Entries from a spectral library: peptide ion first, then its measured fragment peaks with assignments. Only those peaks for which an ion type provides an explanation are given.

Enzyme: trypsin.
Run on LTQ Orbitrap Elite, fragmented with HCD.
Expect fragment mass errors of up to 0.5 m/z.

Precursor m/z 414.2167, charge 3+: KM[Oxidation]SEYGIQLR
m/z=136.10 | abundance=67 | annotation=immonium Y; m/z=157.12 | abundance=22 | annotation=y1-H2O; m/z=175.12 | abundance=36 | annotation=y1; m/z=288.24 | abundance=27 | annotation=y2; m/z=363.20 | abundance=7 | annotation=b3; m/z=399.28 | abundance=23 | annotation=y3-NH3; m/z=400.29 | abundance=6 | annotation=y3-NH3 iso1; m/z=416.28 | abundance=100 | annotation=y3
m/z=417.23 | abundance=19 | annotation=y3 iso1; m/z=492.23 | abundance=21 | annotation=b4; m/z=529.39 | abundance=20 | annotation=y4; m/z=586.38 | abundance=38 | annotation=y5; m/z=587.31 | abundance=13 | annotation=y5 iso1; m/z=694.32 | abundance=8 | annotation=b6-H2O; m/z=712.35 | abundance=31 | annotation=b6; m/z=713.33 | abundance=11 | annotation=b6 iso1
P(correct): 99%